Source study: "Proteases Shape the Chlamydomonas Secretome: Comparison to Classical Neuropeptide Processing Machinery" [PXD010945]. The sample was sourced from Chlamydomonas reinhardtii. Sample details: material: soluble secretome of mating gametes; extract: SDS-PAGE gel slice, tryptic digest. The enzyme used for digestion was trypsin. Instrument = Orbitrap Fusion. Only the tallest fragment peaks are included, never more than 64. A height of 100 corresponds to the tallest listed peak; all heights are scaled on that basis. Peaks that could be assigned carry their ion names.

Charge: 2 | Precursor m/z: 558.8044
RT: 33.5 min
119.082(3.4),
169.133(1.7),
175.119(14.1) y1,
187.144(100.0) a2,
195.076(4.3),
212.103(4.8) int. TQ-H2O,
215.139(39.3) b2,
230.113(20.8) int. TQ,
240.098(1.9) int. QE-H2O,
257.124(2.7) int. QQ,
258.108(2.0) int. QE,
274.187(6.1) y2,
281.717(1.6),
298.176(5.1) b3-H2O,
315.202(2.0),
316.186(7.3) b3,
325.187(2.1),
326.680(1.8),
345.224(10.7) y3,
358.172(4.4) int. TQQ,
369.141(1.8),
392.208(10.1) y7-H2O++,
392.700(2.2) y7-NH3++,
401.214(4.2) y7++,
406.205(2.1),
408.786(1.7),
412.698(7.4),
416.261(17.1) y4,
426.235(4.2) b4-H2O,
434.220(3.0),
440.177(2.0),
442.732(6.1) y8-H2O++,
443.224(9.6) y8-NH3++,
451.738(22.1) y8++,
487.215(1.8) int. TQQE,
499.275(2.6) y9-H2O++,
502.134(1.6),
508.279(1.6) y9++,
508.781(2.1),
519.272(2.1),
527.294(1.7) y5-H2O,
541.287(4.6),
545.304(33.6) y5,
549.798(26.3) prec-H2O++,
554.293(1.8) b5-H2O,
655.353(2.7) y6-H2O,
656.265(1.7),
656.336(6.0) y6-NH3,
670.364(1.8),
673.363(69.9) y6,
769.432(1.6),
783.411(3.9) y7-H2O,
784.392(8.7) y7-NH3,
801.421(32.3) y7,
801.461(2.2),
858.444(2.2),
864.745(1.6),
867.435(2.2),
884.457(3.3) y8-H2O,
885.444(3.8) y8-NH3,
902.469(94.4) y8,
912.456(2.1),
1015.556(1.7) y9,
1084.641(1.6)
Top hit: TLTQQEAAVR
Certainty: 0.99
Mods: none | Precursor error: +0.7 ppm | Explained intensity: 90% | Source protein: Serine/threonine-protein phosphatase (CHLRE_09g391023v5, A0A2K3DE67) | Position in protein: 5-14 | Observed mass: 1115.594 Da